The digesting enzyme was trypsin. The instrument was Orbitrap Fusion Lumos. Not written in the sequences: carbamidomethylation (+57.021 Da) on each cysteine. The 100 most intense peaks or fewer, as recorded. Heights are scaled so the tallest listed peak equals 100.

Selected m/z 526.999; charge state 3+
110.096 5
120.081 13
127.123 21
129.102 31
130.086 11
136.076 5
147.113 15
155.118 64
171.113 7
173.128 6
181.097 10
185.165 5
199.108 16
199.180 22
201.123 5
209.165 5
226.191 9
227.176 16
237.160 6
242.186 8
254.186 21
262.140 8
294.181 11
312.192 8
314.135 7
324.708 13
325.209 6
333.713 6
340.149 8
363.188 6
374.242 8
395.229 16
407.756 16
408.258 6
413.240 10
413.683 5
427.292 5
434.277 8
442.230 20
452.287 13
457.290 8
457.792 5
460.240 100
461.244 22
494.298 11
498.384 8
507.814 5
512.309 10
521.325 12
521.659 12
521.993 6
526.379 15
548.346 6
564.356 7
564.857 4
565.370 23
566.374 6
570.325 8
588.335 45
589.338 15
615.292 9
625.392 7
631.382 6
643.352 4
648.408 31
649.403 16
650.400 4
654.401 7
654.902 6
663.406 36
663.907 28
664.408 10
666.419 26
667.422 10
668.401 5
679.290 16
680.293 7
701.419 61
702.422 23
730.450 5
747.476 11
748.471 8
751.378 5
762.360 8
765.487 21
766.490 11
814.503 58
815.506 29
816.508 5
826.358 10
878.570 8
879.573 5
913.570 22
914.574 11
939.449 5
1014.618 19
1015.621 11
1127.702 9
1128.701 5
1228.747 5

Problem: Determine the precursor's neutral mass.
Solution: It comes to 1577.975 Da, via (m/z − 1.00728) × 3.

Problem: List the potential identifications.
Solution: [Delta:H(2)C(2)]-KVPTLTVIIKPTDK
Conf.: highly likely

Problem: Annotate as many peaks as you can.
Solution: a1 (127.123), y1-18 (129.102), y1-17 (130.086), y1 (147.113), b1 (155.118), int(PT-28) (171.113), int(TV-28) (173.128), int(PT-18) (181.097), int(PT) (199.108), int(II-28) (199.180), int(TV) (201.123), a2 (226.191), int(II) (227.176), b2-17 (237.160), int(IK) (242.186), b2 (254.186), y2 (262.140), int(PTL-18) (294.181), int(PTL) (312.192), int(PTD) (314.135), b6-18(2+) (324.708), b6-18(2+) iso1 (325.209), b6(2+) (333.713), y3 (363.188), b7-18(2+) (374.242), y7(2+) (407.756), y7(2+) iso1 (408.258), int(PTLT) (413.240), int(LTVI) (427.292), b4-18 (434.277), y4-18 (442.230), b4 (452.287), y8(2+) (457.290), y8(2+) iso1 (457.792), y4 (460.240), y4 iso1 (461.244), y9(2+) (507.814), int(PTLTV) (512.309), prec-17(3+) (521.325), prec-17(3+) iso1 (521.659), prec-17(3+) iso2 (521.993), b5-17 (548.346), y10(2+) (564.356), y10(2+) iso1 (564.857), b5 (565.370), b5 iso1 (566.374), y5-18 (570.325), y5 (588.335), y5 iso1 (589.338), int(PTLTVI) (625.392), b6-18 (648.408), y12-18(2+) (654.401), y12-18(2+) iso1 (654.902), y12(2+) (663.406), y12(2+) iso1 (663.907), y12(2+) iso2 (664.408), b6 (666.419), b6 iso1 (667.422), y6 (701.419), y6 iso1 (702.422), b7-18 (747.476), b7 (765.487), b7 iso1 (766.490), y7 (814.503), y7 iso1 (815.506), y7 iso2 (816.508), b8 (878.570), b8 iso1 (879.573), y8 (913.570), y8 iso1 (914.574), y9 (1014.618), y9 iso1 (1015.621), y10 (1127.702), y10 iso1 (1128.701), y11 (1228.747)

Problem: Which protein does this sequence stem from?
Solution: Biopolymer transporter ExbD (CTM50_06350, A0A2D3NBG0), residues 165 to 178 (shared; other genes: 4).

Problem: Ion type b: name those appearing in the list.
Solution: b1, b2, b4, b5, b6, b7 and b8.

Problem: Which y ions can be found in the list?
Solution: y1, y2, y3, y4, y5, y6, y7, y8, y9, y10, y11 and y12.